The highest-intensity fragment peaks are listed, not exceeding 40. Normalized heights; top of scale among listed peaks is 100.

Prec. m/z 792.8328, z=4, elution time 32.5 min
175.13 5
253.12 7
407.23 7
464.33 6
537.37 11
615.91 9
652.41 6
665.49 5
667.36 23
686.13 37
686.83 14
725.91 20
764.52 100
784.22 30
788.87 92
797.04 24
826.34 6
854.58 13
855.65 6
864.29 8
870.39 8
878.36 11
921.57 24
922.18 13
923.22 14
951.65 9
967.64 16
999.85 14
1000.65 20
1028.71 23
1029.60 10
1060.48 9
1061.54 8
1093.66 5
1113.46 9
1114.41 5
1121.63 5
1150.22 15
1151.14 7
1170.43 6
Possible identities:
  DGPHGDYQGGEGPGHDFRGGDFSSSDFQSR, probability 99%
Molecular formula: C133H182N42O50
Mass error: +1.0 ppm
Matched intensity: 57%
Protein match: RNA binding motif protein 6 (Rbm6, S4R1W5)
Position in protein: 79-108
Protein's organism: Mus musculus
Precursor neutral mass: 3167.302 Da
Residues whose order the peaks leave open: D1-H4, G5-D6, Y7-Q8, G10-E11, F17-G20, F22-S23, F27-S29
Peaks accounted for: {"y(1)": 175.13, "b(4)": 407.23, "y(4)": 537.37, "y(16) 3+": 615.91, "y(5)": 652.41, "b(20) 3+": 665.49, "y(18) 3+": 667.36, "y(19) 3+": 686.13, "b(16) 2+": 788.87, "y(14) 2+": 797.04, "y(7)": 826.34, "y(15) 2+": 854.58, "y(24) 3+": 864.29, "b(8)": 870.39, "b(26) 3+": 878.36, "y(16) 2+": 923.22, "y(17) 2+": 951.65, "y(18) 2+ or y(28) 3+": 999.85, "y(19) 2+": 1028.71, "y(9)": 1060.48, "b(11)": 1113.46, "b(11) iso1": 1114.41, "y(21) 2+": 1121.63, "y(22) 2+": 1150.22, "b(12)": 1170.43}

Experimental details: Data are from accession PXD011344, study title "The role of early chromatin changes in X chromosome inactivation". The analysed material came from Mus musculus. Recorded for this sample: strain: TX1072 female embryonic stem cell line or derived clone; material: embryonic stem cell nuclear extract; extract: anti-FLAG immunoprecipitation, on-bead digest. The sample was digested using trypsin. Run on Orbitrap Fusion, fragmented with HCD. Low-resolution MS/MS; allow 0.5 m/z on fragment masses.